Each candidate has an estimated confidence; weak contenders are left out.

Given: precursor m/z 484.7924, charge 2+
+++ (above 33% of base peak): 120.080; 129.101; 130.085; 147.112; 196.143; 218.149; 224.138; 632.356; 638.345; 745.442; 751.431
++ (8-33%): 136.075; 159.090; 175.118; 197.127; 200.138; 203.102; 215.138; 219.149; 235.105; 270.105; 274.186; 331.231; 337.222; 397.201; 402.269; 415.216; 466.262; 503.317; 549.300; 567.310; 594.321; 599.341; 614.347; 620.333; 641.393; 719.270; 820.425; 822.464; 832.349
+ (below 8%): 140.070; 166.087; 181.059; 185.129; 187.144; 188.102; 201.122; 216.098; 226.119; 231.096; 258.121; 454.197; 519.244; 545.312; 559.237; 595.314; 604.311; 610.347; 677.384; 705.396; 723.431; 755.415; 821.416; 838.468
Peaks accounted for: no assignments
Possible identities: no peptide assigned

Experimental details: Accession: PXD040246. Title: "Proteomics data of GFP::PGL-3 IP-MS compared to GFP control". Sample: Caenorhabditis elegans. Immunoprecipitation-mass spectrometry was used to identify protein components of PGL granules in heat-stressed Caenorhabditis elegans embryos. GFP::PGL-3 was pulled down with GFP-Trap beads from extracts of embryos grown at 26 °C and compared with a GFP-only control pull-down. Conditions of this sample: material: embryos; treatment: heat stress (26 °C); extract: GFP-Trap immunoprecipitation. The protease here was trypsin. Instrument: Orbitrap Exploris 480; fragmentation: HCD.